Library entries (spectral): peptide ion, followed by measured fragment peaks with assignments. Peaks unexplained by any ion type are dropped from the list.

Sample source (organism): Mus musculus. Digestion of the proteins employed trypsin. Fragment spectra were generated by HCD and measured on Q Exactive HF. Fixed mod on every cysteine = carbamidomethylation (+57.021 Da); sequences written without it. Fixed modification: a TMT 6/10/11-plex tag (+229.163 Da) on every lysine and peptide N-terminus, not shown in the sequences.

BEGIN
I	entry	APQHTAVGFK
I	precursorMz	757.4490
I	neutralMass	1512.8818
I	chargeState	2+
Mass	RA	assignment
230.171	999	whole tag
273.213	76	a1+
301.208	205	b1+
376.276	250	y1+
526.318	61	b3+
580.368	228	y3+
679.435	73	y4+
750.473	57	y5+
851.521	68	y6+
1213.689	55	y9+
END
Confidence in the match: high

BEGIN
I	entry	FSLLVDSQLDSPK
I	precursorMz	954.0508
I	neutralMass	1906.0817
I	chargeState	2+
Mass	RA	assignment
201.123	41	int SL
216.098	31	int SQ
230.170	999	whole tag
314.207	41	int SLL
349.243	152	a1+
376.275	346	y1+
377.238	255	b1+
436.275	93	a2+
446.259	47	b2-H2O+
464.270	487	b2+
473.328	556	y2+
542.350	56	y3-H2O+
549.360	182	a3+
559.343	64	b3-H2O+
560.361	480	y3+
577.354	458	b3+
662.444	73	a4+
675.387	79	y4+
690.438	370	b4+
788.471	46	y5+
789.507	107	b5+
904.534	200	b6+
991.566	38	b7+
992.568	47	b7+ 13C
1003.562	60	y7+
1004.565	65	y7+ 13C
1118.588	33	y8+
1347.735	31	b10+
END
Confidence in the match: high

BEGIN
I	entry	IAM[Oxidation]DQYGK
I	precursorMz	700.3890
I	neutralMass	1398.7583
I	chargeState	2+
Mass	RA	assignment
230.171	999	whole tag
315.259	398	a1+
343.254	247	b1+
376.275	121	y1+
414.291	134	b2+
433.298	235	y2+
497.330	28	b3-CH4SO+
596.362	100	y3+
612.357	264	b4-CH4SO+
668.388	66	prec-CH4SO++
707.394	52	y4-NH3+
724.420	124	y4+
740.415	69	b5-CH4SO+
839.446	24	y5+
922.485	89	y6-CH4SO+
993.521	126	y7-CH4SO+
END
Confidence in the match: high

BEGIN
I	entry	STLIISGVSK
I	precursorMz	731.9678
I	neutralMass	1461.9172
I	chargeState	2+
Mass	RA	assignment
230.170	999	whole tag
289.207	27	a1+
317.202	120	b1+
376.275	254	y1+
390.255	44	a2+
400.239	26	b2-H2O+
418.250	235	b2+
463.307	191	y2+
503.338	128	a3+
531.334	459	b3+
562.377	47	y3+
616.423	54	a4+
619.398	138	y4+
644.418	316	b4+
706.429	209	y5+
757.501	115	b5+
819.514	163	y6+
844.530	43	b6+
883.546	26	b7-H2O+
901.555	49	b7+
932.597	87	y7+
END
Confidence in the match: high